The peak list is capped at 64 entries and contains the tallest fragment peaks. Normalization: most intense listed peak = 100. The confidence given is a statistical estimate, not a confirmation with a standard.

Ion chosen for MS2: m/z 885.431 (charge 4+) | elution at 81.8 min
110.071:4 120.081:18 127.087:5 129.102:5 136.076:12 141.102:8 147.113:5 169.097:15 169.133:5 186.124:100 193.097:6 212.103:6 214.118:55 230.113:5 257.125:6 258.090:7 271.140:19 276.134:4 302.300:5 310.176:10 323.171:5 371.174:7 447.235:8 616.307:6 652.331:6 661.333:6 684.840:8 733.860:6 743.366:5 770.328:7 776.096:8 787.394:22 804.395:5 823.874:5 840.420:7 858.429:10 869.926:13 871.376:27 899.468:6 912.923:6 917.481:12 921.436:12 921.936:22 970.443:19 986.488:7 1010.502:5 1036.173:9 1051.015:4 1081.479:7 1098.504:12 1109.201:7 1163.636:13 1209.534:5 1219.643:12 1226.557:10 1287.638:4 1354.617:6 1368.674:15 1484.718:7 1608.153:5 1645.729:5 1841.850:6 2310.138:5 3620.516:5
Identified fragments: 147.113 -> y1+ +K, 310.176 -> y2+ +Y, 447.235 -> y3+ +H, 770.328 -> y5+ +C(+57.02)Y, 871.376 -> y6+ +T, 970.443 -> y7+ +V, 1098.504 -> y8+ +Q, 1226.557 -> y9+ +Q, 1354.617 -> y10+ +Q, 1645.729 -> y13+ +GSF, 1841.850 -> y15+ +PV, 921.436 -> y15++, 1109.201 -> y29+++, 214.118 -> b2+ +NV, 271.140 -> b3+ +G, 129.102 -> y1-H2O+, 1081.479 -> y8-NH3+, 1209.534 -> y9-NH3+, 912.923 -> y15-NH3++, 840.420 -> b16-H2O++, 1010.502 -> b20-H2O++, 186.124 -> a2+, 212.103 -> internal QT-H2O, 230.113 -> internal QT, 257.125 -> internal QQ, 276.134 -> internal FQ, 616.307 -> internal PVGSFQ, 110.071 -> immonium H, 120.081 -> immonium F, 136.076 -> immonium Y, 921.936 -> y15++ 13C
Best hit: NVGYGGGLLHSHIQTYPVGSFQQQVTC(+57.02)YHYK, probability 0.90
PTMs: carbamidomethylation on C27 | Chemical formula: C160H232N44O46S | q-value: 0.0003 | Protein match: Dolichyl-phosphate-mannose--protein mannosyltransferase (A0A0F7SNL3) | Location: 435-465 | Species: Phaffia rhodozyma | Neutral mass: 3537.695 Da
Probable co-eluting peptide: GHSLPPNTLPC(+57.02)LPDGLQAPSGGENVK [z=3] - 787.394 -> y8+, 804.395 -> b8+, 858.429 -> y9+, 917.481 -> b9+, 986.488 -> y10+, 1368.674 -> y14+

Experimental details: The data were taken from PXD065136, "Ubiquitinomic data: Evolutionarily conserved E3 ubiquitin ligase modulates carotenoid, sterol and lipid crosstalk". This one is from Phaffia rhodozyma. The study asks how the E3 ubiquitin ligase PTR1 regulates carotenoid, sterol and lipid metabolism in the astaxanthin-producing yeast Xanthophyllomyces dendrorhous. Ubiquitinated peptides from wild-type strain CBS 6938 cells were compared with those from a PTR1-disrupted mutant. Sample conditions: strain: CBS 6938; material: cells; time: 12 h culture; extract: K-ε-GG ubiquitin remnant peptide enrichment. Cleaved with trypsin. Instrument: Q Exactive HF-X; fragmentation: HCD.